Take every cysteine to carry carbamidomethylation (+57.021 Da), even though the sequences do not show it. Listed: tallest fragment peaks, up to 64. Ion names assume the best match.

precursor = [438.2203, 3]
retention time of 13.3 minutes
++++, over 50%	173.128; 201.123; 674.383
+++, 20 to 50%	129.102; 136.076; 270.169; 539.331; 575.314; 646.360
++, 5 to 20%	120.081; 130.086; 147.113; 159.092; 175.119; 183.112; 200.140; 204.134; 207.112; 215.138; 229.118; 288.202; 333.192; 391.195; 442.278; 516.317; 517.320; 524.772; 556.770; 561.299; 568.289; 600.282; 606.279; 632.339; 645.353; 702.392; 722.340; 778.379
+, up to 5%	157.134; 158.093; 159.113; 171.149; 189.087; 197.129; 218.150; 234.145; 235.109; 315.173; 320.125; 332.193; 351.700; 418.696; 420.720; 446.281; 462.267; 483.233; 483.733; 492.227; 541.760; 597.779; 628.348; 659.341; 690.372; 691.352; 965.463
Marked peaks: y1 +K (147.113) | y2 +A (218.150) | y3(2+) +V (159.113) | y6 +EEM(ox) (722.340) | y8 +DK (965.463) | y8(2+) (483.233) | y9(2+) +F (556.770) | y10(2+) +S (600.282) | b2 +LS (201.123) | y1-H2O (129.102) | y1-NH3 (130.086) | y2-H2O (200.140) | y9-CH4SO(2+) (524.772) | y10-CH4SO(2+) (568.289) | b2-H2O (183.112) | a2 (173.128) | int FDK (391.195) | immonium F (120.081) | y8(2+) 13C (483.733)
Assignment: LSFDKEEM(ox)VAK (99%)
Modified residues: oxidation on M8; Elemental formula: C57H93N13O20S; Precursor mass error: +0.8 ppm; Intensity explained: 41%; Bond coverage: 7 of 10; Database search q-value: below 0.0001; Precursor neutral mass: 1311.639 Da; Order not shown by the fragments: D4-K5, E6-M8

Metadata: Material from Scophthalmus maximus was analysed. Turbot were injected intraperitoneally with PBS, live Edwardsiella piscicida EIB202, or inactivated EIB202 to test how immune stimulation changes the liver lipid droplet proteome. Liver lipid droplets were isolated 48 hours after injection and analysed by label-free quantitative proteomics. Experimental condition: material: liver lipid droplets; time: 48 hours post-injection; treatment: PBS injection (control). Enzyme used for proteolysis: trypsin. Peptides were fragmented with HCD and the spectra were recorded on Q Exactive HF.